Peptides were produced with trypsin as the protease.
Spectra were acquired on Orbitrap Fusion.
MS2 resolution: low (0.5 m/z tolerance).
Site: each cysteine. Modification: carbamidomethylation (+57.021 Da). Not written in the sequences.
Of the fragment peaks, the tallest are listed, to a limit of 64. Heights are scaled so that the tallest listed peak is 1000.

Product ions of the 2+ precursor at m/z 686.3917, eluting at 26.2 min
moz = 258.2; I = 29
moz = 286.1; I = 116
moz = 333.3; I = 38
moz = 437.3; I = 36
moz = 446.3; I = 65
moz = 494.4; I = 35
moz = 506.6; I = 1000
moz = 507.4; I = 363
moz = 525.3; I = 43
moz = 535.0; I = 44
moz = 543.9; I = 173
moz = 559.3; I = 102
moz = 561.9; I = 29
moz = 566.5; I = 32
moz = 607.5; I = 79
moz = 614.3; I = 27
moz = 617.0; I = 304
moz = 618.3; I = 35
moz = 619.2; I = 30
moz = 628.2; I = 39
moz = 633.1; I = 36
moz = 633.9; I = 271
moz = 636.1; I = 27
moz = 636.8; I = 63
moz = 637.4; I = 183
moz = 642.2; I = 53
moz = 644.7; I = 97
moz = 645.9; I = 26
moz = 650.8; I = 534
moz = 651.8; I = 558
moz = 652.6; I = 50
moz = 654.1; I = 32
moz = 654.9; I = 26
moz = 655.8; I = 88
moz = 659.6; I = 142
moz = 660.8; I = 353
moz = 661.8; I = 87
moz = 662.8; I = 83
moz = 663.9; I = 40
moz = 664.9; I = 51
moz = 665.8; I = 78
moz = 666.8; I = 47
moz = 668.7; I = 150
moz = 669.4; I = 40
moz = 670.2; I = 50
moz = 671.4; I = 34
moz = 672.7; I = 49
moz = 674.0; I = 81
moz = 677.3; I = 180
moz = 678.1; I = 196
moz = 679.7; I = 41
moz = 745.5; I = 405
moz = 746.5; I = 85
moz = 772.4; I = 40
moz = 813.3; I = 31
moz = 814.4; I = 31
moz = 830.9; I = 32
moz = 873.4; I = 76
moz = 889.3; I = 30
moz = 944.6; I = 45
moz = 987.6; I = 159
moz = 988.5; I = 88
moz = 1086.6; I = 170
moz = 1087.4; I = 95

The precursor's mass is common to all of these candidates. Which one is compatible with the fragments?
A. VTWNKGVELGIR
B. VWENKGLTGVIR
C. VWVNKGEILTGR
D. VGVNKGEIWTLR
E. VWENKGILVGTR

Answer: C
Compare the matched b and y ions: 1 for A, 4 for B, 13 for C, 3 for D and 5 for E.

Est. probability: 99%
Fragment matches:
258.2	a2
286.1	b2
437.3	y8++
446.3	y4
494.4	y9++
543.9	y10++
559.3	y5
636.8	y11++
670.2	y6-H2O
677.3	parent-H2O++
678.1	parent-NH3++
745.5	y7
746.5	y7 13C
813.3	b7
873.4	y8
987.6	y9
988.5	y9 13C
1086.6	y10
1087.4	y10 13C